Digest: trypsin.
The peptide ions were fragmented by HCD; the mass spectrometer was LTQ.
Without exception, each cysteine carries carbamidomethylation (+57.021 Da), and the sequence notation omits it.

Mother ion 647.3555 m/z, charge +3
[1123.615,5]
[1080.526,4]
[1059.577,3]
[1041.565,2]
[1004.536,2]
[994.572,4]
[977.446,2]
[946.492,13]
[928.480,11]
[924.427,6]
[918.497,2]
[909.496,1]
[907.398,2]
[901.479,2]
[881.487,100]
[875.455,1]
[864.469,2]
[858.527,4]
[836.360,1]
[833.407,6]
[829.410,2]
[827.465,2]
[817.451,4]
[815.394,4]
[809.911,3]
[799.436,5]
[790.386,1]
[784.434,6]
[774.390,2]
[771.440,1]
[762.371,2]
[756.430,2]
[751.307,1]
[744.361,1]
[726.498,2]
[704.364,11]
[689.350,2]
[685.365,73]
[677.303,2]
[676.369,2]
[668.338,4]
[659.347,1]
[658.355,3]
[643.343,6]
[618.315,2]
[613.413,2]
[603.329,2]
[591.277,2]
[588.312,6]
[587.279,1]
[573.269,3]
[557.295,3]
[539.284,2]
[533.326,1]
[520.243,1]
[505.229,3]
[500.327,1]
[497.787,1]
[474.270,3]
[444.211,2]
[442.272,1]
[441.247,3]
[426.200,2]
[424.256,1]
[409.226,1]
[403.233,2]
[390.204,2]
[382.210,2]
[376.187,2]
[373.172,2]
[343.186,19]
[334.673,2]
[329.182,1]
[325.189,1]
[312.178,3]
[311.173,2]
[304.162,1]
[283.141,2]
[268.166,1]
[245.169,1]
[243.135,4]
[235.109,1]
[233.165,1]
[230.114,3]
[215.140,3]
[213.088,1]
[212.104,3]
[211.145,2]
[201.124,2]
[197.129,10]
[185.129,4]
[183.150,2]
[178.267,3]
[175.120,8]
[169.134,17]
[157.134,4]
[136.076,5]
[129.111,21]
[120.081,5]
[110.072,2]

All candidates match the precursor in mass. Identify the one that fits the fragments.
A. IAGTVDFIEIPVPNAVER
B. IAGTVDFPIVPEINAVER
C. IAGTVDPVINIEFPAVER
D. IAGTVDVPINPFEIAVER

A, IAGTVDFIEIPVPNAVER.

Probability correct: 99%
Ion assignments: {"y(1)": 175.120, "y(2)": 304.162, "y(3)": 403.233, "y(4)": 474.270, "y(5)": 588.312, "y(6)": 685.365, "y(6)(2+)": 343.186, "y(7)": 784.434, "y(8)": 881.487, "y(8)(2+)": 441.247, "y(9)": 994.572, "y(9)(2+)": 497.787, "y(10)": 1123.615, "y(14)(2+)": 799.436, "b(2)": 185.129, "b(5)": 442.272, "b(6)": 557.295, "b(7)": 704.364, "b(8)": 817.451, "b(9)": 946.492, "b(10)": 1059.577, "y(6)-NH3": 668.338, "y(6)-NH3(2+)": 334.673, "b(4)-H2O": 325.189, "b(5)-H2O": 424.256, "b(6)-H2O": 539.284, "b(9)-H2O": 928.480, "b(10)-H2O": 1041.565, "a(2)": 157.134, "a(7)": 676.369, "a(9)": 918.497, "int. PV-CO": 169.134, "int. IP-CO": 183.150, "int. PV": 197.129, "int. TV": 201.124, "int. IP": 211.145, "int. PN": 212.104, "int. IE-CO": 215.140, "int. AGT": 230.114, "int. IE": 243.135, "int. PNA": 283.141, "int. VPN": 311.173, "int. AGTV": 329.182, "int. GTVD": 373.172, "int. DFI": 376.187, "int. VPNA": 382.210, "int. FIE": 390.204, "int. DFIE": 505.229, "immonium F": 120.081}